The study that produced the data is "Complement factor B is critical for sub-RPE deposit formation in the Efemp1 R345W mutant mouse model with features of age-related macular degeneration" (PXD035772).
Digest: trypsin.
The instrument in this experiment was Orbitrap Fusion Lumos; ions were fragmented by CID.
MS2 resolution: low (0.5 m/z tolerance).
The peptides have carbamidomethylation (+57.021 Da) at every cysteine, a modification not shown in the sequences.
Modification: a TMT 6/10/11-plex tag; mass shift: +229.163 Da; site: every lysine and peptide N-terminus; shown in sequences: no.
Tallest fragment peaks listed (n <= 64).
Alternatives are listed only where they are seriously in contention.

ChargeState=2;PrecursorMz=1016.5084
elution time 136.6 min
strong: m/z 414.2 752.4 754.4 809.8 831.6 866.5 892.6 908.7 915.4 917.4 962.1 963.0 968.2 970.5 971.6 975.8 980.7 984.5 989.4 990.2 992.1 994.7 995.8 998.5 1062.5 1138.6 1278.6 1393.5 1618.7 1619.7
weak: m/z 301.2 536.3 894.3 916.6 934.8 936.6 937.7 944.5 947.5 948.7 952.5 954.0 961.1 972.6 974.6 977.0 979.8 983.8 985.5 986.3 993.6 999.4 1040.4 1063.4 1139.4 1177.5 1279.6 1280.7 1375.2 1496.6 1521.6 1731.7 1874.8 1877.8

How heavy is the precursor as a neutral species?
2031.002 Da; that is (m/z − 1.00728) times 2.

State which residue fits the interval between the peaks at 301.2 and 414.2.
Gap 113.0: leucine or isoleucine (L/I), residue mass 113.1.

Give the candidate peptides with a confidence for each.
ALPGADTDFYSECK
Confidence: confident, 99%

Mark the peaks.
1618.7  y12+
1278.6  y8+
1062.5  y6+
970.5  b8+
414.2  b2+
754.4  b6+
1619.7  y12+ isotope
752.4  y4+ or y11-H2O++
915.4  y5+
971.6  b8+ isotope
1393.5  y9+
809.8  y12++
866.5  y13++
952.5  b8-H2O+
1063.4  y6+ isotope
1279.6  y8+ isotope
301.2  b1+
1731.7  y13+
1496.6  b12+
1177.5  y7+
536.3  y2+
1521.6  y11+
916.6  y5+ isotope